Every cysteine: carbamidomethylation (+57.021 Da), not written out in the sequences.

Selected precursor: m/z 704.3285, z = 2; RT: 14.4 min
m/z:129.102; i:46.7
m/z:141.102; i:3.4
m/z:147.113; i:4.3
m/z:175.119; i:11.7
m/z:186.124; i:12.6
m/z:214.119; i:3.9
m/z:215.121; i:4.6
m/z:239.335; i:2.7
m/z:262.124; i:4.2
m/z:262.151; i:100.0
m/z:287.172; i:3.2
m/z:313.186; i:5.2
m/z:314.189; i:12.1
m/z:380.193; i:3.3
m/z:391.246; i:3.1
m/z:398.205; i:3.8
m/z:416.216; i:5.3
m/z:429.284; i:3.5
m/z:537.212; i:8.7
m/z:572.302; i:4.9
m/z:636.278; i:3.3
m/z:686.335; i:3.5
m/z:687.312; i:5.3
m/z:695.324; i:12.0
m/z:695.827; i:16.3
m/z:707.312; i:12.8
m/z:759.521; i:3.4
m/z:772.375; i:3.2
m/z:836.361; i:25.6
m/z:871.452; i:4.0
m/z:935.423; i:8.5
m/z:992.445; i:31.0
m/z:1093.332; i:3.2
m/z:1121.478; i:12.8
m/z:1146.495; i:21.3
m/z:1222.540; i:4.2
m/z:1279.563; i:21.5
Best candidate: KGTEGVEAVCDSR
Certainty: 0.99
Formula: C55H94N18O23S | Precursor mass error: -2.5 ppm | Share of listed intensity explained: 74% | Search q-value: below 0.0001 | From protein: histidine kinase (MXAN_3812, Q1D5S9) | Position in protein: 320-332 | Observed mass: 1406.642 Da
Annotation:
- y2, 262.151
- y9, 992.445
- y7, 836.361
- y12, 1279.563
- b11, 1146.495
- p-NH3²⁺, 695.827
- y10, 1121.478
- y6, 707.312
- b2, 186.124
- p-H2O²⁺, 695.324
- y1, 175.119
- y4, 537.212
- y8, 935.423
- b4, 416.216
- b6, 572.302
- y11, 1222.540
- b9, 871.452
- b4-H2O, 398.205
- y5, 636.278
- b8, 772.375
- b3, 287.172

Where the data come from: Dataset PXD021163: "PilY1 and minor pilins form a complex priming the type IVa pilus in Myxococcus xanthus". Source species: Myxococcus xanthus DK 1622. Experimental condition: strain: DK1622 derivative. Digestion was done with trypsin. The instrument in this experiment was Q Exactive.